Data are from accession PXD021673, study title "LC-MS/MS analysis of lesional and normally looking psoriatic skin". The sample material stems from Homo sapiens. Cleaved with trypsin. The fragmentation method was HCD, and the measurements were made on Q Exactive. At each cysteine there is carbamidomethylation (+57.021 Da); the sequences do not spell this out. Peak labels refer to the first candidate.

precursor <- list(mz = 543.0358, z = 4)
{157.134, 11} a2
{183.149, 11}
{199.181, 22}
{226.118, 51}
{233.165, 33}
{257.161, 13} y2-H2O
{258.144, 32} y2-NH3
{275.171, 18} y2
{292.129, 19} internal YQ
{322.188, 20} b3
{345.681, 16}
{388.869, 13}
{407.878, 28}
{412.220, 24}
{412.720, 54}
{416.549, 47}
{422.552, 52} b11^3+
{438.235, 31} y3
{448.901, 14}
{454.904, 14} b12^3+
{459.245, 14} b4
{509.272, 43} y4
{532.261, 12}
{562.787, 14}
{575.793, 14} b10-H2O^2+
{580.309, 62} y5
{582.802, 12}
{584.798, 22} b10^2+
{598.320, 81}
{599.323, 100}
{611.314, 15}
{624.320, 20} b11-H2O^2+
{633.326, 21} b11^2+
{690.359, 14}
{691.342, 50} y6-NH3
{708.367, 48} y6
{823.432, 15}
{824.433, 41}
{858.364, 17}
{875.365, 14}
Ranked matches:
- LAHHFGKEFTPPVQAAYQK: 0.99
PTMs: none | Molecular formula: C102H149N27O26 | Theoretical neutral mass: 2168.1167 Da | Share of listed intensity explained: 44% | Backbone bonds with an ion: 10 of 18 | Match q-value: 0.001 | Precursor neutral mass: 2168.114 Da | Specificity: one end was not made by the enzyme | Stretches of unproven order: L1-H3, F5-T10, Q18-K19